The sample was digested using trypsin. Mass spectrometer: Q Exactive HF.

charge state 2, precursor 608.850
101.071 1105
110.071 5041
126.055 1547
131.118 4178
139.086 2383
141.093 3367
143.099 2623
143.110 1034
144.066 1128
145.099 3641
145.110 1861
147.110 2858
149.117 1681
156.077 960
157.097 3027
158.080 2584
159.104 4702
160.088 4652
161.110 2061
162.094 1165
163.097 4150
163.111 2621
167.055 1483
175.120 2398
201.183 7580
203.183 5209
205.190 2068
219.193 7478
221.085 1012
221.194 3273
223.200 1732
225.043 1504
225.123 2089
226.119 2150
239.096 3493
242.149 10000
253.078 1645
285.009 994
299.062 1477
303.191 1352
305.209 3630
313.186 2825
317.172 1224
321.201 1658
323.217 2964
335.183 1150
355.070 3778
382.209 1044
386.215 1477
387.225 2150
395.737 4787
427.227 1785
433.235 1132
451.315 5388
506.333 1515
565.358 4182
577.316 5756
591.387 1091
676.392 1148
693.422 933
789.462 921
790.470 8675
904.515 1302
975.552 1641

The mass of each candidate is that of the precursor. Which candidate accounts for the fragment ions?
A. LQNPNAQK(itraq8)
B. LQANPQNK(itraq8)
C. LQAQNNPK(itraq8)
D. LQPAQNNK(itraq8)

Answer: B
Match counts for b and y ions: 3 for A, 10 for B, 5 for C and 4 for D.

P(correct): 0.99
Matched peaks:
* 242.149 = b2
* 790.470 = y4
* 451.315 = y1
* 395.737 = y4²⁺
* 565.358 = y2
* 313.186 = b3
* 387.225 = y4-NH3²⁺
* 225.123 = b2-NH3
* 427.227 = b4
* 975.552 = y6
* 904.515 = y5
* 676.392 = y3-NH3
* 101.071 = imm(Q)
* 693.422 = y3